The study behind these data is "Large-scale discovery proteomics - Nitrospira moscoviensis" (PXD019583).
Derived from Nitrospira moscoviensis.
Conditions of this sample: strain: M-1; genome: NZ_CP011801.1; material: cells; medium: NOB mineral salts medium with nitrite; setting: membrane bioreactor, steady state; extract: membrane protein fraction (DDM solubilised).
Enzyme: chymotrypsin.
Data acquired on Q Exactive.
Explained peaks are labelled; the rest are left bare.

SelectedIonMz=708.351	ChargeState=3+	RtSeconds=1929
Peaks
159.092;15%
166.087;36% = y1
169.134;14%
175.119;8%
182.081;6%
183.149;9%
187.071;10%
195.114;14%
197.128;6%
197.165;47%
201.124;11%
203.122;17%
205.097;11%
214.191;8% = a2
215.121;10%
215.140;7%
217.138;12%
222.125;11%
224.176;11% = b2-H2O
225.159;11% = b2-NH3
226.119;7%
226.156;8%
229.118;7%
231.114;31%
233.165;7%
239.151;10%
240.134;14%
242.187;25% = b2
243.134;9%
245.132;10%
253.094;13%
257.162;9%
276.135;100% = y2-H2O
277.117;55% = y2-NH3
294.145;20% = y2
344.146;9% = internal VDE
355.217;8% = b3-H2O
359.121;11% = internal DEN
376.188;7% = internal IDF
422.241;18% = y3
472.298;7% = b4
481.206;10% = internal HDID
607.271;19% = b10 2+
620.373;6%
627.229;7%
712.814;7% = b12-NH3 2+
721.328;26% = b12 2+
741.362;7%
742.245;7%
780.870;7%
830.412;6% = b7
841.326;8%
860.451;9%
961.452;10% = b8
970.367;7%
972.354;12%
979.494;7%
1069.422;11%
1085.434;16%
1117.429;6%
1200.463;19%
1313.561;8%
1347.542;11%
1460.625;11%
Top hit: KIMVDENMHDIDFLKQF (confidence 99%)
Mods: none; Calculated monoisotopic mass: 2122.0227 Da; Matched intensity: 45%; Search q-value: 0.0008; Protein: Putative Nitrite oxidoreductase, alpha subunit (NITMOv2_4538, A0A0K2GJY5); Taxon: Nitrospira moscoviensis; Measured neutral mass: 2122.031 Da; Cleavage: one end was not made by the enzyme